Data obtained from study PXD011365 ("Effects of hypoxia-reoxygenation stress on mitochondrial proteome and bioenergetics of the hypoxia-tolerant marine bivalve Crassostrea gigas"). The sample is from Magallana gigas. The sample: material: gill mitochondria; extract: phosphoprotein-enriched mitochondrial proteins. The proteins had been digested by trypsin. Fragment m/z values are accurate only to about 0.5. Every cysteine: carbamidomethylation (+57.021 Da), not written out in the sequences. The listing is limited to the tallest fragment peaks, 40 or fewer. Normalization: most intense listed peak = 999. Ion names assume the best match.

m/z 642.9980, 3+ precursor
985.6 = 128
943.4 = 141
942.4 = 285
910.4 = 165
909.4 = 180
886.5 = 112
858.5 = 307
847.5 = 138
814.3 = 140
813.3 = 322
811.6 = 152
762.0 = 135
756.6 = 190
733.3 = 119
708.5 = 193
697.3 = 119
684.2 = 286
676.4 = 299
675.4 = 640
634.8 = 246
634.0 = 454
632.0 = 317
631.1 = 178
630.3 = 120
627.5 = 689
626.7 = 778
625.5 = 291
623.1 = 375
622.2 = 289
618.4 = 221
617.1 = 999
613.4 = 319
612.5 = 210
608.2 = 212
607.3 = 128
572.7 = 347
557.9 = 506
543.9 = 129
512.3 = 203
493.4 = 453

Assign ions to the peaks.
y4+: 512.3
y5+ +T: 613.4
y6+ +A: 684.2
y7+ +E: 813.3
y8+ +E: 942.4
y11++ +PNV: 626.7
b6+: 675.4
b8+ +PN: 886.5
b9+ +V: 985.6
b9++: 493.4
b10++ +E: 557.9
b11++ +E: 622.2
b13++ +AT: 708.5
b15++ +YD: 847.5
b6+ M+1: 676.4
y7+ M+1: 814.3
y8+ M+1: 943.4

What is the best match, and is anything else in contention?
TPIHLIPNVEEATYDSK (0.99)

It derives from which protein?
Lysophosphatidic acid phosphatase type 6 (A0A8W8P0T4), residues 67 to 83; number of other genes with the same peptide: 1.